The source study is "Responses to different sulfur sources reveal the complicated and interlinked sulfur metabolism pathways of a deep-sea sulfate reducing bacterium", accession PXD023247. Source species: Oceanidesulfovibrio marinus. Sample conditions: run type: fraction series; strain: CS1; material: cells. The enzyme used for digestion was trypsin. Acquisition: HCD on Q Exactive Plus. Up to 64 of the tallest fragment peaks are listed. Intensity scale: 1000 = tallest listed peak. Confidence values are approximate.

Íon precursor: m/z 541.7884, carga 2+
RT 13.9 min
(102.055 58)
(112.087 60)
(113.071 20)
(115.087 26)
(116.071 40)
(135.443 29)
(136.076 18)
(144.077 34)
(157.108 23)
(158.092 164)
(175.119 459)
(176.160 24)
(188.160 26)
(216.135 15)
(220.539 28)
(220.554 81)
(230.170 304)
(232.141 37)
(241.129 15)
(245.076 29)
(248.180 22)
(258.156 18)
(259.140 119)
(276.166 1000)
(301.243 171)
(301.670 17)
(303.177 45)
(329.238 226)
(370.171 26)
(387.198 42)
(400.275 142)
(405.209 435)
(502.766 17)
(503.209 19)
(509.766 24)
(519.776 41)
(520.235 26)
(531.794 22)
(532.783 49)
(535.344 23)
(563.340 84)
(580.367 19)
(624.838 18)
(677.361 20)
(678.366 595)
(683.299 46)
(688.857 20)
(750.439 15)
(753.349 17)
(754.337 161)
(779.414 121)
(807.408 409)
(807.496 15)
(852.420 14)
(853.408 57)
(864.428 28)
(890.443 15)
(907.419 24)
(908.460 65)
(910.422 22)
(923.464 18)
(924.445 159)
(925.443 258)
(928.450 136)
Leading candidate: [TMT6plex]-VAYDETR, 0.99
Mods: a TMT 6/10/11-plex tag on the N-terminus; Calculated monoisotopic mass: 1081.5607 Da; Precursor error: +1.4 ppm; Intensity explained: 77%; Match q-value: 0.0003; Measured neutral mass: 1081.562 Da
Ions assigned:
| m/z | ion |
|---|---|
| 102.055 | imm. E |
| 112.087 | imm. R-NH3 |
| 136.076 | imm. Y |
| 157.108 | y(1)-H2O+ |
| 158.092 | y(1)-NH3+ |
| 175.119 | y(1)+ |
| 230.170 | tag ion |
| 245.076 | DE internal |
| 258.156 | y(2)-H2O+ |
| 259.140 | y(2)-NH3+ |
| 276.166 | y(2)+ |
| 301.243 | a(1)+ |
| 329.238 | b(1)+ |
| 387.198 | y(3)-H2O+ |
| 400.275 | b(2)+ |
| 405.209 | y(3)+ |
| 503.209 | y(4)-NH3+ |
| 520.235 | y(4)+ |
| 532.783 | parent-H2O++ |
| 535.344 | a(3)+ |
| 563.340 | b(3)+ |
| 678.366 | b(4)+ |
| 683.299 | y(5)+ |
| 754.337 | y(6)+ |
| 779.414 | a(5)+ |
| 807.408 | b(5)+ |
| 890.443 | b(6)-H2O+ |
| 908.460 | b(6)+ |